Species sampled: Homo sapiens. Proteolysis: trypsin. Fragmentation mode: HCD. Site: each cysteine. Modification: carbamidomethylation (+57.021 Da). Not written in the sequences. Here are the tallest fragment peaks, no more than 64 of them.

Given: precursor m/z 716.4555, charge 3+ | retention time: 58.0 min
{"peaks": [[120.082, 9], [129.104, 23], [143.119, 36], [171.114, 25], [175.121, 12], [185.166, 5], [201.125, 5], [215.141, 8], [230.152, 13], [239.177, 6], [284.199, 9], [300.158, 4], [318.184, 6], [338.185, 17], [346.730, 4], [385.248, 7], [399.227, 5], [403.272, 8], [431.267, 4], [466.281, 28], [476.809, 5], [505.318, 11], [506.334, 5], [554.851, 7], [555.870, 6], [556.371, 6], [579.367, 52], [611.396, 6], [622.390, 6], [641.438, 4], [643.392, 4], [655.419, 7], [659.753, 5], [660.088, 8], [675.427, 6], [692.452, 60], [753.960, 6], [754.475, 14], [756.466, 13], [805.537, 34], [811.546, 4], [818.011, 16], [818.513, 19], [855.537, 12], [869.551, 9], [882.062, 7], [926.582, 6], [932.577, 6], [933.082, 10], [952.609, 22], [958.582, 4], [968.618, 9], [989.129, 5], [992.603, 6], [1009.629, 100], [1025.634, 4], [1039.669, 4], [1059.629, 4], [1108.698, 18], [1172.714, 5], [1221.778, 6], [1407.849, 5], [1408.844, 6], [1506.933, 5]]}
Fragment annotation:
175.12,y1
338.19,y2
466.28,y3
579.37,y4
692.45,y5
346.73,y5²⁺
805.54,y6
403.27,y6²⁺
952.61,y7
476.81,y7²⁺
1009.63,y8
505.32,y8²⁺
1108.70,y9
554.85,y9²⁺
1221.78,y10
611.40,y10²⁺
1407.85,y12
753.96,y13²⁺
818.01,y14²⁺
882.06,y15²⁺
932.58,y16²⁺
989.13,y17²⁺
659.75,y17³⁺
171.11,b2
284.20,b3
385.25,b4
641.44,b6
811.55,b8
926.58,b9
1039.67,b10
675.43,y5-NH3
992.60,y8-NH3
143.12,a2
215.14,int(IT)
230.15,int(TK)
300.16,int(ADL)
318.18,int(GFL)
399.23,int(VADL)
431.27,int(GFLL)
120.08,F immonium
660.09,y17³⁺ isotope
818.51,y14²⁺ isotope
933.08,y16²⁺ isotope
1408.84,y12 isotope
Interpretation: AVITKKVADLVGFLLLKYR (very high, 99%)
Modified residues: none
Chemical formula: C103H175N25O24
Calculated monoisotopic mass: 2146.3242 Da
Error: +9.5 ppm
From protein: Melanoma-associated antigen 1 (MAGEA1, P43355)
Order not shown by the fragments: A1-V2